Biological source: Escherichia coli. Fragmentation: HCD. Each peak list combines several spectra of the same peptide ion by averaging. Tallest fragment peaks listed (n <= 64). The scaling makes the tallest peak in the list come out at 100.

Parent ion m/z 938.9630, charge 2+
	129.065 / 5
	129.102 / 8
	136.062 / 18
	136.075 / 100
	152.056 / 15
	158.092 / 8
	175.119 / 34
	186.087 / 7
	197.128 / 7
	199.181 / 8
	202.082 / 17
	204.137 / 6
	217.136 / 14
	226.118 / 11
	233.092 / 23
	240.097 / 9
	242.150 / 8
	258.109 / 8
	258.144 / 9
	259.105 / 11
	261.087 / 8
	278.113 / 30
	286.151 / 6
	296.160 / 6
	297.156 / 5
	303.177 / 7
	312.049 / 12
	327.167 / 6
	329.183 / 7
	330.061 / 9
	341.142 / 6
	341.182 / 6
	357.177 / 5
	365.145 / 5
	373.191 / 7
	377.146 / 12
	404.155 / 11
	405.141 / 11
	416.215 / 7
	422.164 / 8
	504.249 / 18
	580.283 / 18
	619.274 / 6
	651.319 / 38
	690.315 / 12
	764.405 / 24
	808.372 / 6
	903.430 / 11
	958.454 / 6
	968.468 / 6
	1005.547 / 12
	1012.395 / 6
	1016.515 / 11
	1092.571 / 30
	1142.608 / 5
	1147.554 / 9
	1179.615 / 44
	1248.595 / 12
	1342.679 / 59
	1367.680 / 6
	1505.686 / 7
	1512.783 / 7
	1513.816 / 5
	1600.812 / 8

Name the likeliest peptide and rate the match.
YNSGIYSSQLIANYQR (99%)

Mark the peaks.
136.075: immonium Y, 158.092: y1-NH3, 175.119: y1, 186.087: int(AN), 202.082: int(NS), 242.150: int(QL), 258.144: int(SGI), 259.105: int(NSG), 261.087: b2-NH3, 278.113: b2, 286.151: y2-NH3, 303.177: y2, 329.183: int(SQL), 365.145: b3, 404.155: b4-H2O, 405.141: b4-NH3, 416.215: int(SSQL), 422.164: b4, 580.283: y4, 651.319: y5, 764.405: y6, 1005.547: y8, 1092.571: y9, 1179.615: y10, 1342.679: y11, 1512.783: y13

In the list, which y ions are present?
y1, y2, y4, y5, y6, y8, y9, y10, y11 and y13.